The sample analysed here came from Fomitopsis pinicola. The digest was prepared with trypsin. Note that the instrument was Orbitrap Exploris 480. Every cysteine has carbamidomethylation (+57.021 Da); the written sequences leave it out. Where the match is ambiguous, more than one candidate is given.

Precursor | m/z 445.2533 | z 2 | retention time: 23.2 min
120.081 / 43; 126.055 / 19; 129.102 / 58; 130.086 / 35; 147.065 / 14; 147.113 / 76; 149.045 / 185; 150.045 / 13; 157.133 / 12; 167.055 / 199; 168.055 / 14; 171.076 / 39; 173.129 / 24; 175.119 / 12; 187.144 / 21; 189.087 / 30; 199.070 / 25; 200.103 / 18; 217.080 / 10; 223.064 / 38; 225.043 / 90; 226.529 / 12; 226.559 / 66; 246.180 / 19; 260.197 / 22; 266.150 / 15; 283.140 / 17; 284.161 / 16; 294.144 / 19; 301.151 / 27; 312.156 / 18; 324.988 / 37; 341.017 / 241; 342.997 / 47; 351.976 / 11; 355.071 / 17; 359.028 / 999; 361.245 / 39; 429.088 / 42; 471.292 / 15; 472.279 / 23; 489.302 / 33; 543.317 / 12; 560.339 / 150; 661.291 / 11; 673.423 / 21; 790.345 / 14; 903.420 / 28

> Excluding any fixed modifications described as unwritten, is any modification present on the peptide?
The answer is no.

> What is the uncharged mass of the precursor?
In daltons, 888.492, from (m/z − 1.00728) × 2.

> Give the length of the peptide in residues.
A total of 8 residues.

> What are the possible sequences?
1. ESIAQTIK	99%

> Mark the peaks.
147.113: y1 | 260.197: y2 | 361.245: y3 | 489.302: y4 | 560.339: y5 | 673.423: y6 | 217.080: b2 | 129.102: y1-H2O | 130.086: y1-NH3 | 471.292: y4-H2O | 472.279: y4-NH3 | 543.317: y5-NH3 | 199.070: b2-H2O | 312.156: b3-H2O | 189.087: a2